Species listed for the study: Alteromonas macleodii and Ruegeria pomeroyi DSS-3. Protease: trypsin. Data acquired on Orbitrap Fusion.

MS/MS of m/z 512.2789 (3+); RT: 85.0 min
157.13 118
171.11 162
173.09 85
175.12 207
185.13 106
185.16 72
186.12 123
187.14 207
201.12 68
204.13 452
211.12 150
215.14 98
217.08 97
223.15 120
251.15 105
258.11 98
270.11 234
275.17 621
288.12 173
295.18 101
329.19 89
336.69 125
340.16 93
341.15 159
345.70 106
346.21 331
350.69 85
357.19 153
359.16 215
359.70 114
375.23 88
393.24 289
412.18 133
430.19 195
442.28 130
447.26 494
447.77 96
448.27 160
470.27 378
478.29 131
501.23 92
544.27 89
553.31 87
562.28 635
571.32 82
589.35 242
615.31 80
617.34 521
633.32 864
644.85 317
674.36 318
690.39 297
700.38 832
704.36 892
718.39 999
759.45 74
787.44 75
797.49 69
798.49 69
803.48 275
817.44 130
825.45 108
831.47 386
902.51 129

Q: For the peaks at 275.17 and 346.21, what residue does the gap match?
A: Gap 71.04: alanine (A), residue mass 71.04.

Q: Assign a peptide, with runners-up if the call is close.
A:
- ARELFTLAADTAAGK: high, 99%

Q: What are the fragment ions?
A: int(LA-28) = 157.13; int(TA) = 173.09; int(LA) = 185.13; y2-18 = 186.12; int(TL-28) = 187.14; y2 = 204.13; b2-17 = 211.12; int(TL) = 215.14; int(DT) = 217.08; int(AAD) = 258.11; int(ADT-18) = 270.11; y3 = 275.17; int(ADT) = 288.12; a3 = 329.19; b3-17 = 340.16; y4 = 346.21; b6-18^2 = 350.69; b3 = 357.19; int(AADT) = 359.16; b6^2 = 359.70; a4 = 442.28; y5 = 447.26; b4 = 470.27; y6-18 = 544.27; y6 = 562.28; a5 = 589.35; y7-18 = 615.31; b5 = 617.34; y7 = 633.32; a6 = 690.39; b6-18 = 700.38; y8 = 704.36; b6 = 718.39; a7 = 803.48; y9 = 817.44; b7 = 831.47; b8 = 902.51